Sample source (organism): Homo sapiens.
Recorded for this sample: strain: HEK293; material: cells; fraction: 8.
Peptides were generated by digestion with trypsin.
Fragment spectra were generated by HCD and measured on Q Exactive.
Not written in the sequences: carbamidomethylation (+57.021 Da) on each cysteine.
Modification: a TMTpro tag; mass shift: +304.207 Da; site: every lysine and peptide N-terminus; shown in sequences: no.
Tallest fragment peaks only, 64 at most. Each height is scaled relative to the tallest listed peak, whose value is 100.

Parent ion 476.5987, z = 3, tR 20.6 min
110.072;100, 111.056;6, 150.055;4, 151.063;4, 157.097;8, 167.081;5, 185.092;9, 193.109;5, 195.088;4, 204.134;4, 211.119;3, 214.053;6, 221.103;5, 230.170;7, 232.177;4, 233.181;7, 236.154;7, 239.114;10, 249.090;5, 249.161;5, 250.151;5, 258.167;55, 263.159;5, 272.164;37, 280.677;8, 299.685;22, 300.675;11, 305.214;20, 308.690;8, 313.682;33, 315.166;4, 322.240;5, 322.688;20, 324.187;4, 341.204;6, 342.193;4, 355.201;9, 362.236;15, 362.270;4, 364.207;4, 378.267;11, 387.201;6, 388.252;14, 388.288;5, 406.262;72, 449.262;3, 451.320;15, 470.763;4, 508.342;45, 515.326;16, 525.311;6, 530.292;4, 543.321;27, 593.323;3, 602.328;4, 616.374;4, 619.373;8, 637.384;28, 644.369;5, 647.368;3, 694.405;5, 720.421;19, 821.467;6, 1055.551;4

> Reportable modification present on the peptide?
Yes (oxidation on M4).

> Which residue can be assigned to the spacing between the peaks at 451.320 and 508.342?
The gap comes to 57.022. The residue that fits is glycine (G), residue mass 57.021.

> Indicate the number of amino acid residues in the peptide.
Residue count: 7.

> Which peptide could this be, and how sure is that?
1. THTM(+15.99)EGK: 0.99

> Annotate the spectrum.
  110.072 Imm-H
  211.119 HT-CO internal
  221.103 HT-H2O internal
  239.114 HT internal
  249.090 TM(+15.99) internal
  263.159 b2-H2O²⁺
  272.164 b2²⁺
  305.214 tag ion
  313.682 b3-H2O²⁺
  322.688 b3²⁺
  378.267 a1
  387.201 b4-H2O²⁺
  406.262 b1
  451.320 y1
  508.342 y2
  515.326 a2
  525.311 b2-H2O
  543.321 b2
  616.374 a3
  619.373 y3-H2O
  637.384 y3
  644.369 b3
  720.421 y4-CH4SO
  821.467 y5-CH4SO

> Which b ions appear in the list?
b1, b2 and b3.

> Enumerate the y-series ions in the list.
y1, y2 and y3.